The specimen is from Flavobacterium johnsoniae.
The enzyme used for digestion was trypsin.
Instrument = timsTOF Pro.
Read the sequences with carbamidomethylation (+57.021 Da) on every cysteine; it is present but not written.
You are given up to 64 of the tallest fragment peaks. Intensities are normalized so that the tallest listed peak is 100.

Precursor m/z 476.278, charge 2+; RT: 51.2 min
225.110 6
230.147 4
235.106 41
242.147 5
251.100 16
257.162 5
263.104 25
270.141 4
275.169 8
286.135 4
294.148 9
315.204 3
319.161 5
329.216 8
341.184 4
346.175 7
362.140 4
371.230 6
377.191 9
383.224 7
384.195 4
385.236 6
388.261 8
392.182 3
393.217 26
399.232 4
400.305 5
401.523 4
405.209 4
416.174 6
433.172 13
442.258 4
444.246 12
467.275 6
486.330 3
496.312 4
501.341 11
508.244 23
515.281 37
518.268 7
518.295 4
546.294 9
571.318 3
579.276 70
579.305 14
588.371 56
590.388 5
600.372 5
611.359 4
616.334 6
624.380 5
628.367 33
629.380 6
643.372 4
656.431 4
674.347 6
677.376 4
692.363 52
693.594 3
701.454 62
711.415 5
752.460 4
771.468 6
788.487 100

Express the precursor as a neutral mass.
950.541 Da [(m/z − 1.00728) × 2].

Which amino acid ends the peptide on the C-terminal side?
K = lysine.

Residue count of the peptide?
Residues: 8.

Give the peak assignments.
275.17 → y2 +QK
388.26 → y3 +I
501.34 → y4 +L
588.37 → y5 +S
701.45 → y6 +I
788.49 → y7 +S
251.10 → b2 +YS
677.38 → b6
257.16 → y2-H2O
371.23 → y3-NH3
771.47 → y7-NH3
346.18 → b3-H2O
546.29 → b5-H2O
467.28 → precursor-H2O 2+

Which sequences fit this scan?
YSISLIQK
Confidence: 0.99

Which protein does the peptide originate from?
Carboxypeptidase-like regulatory domain-containing protein (Fjoh_0576, A5FMF7), residues 86 to 93.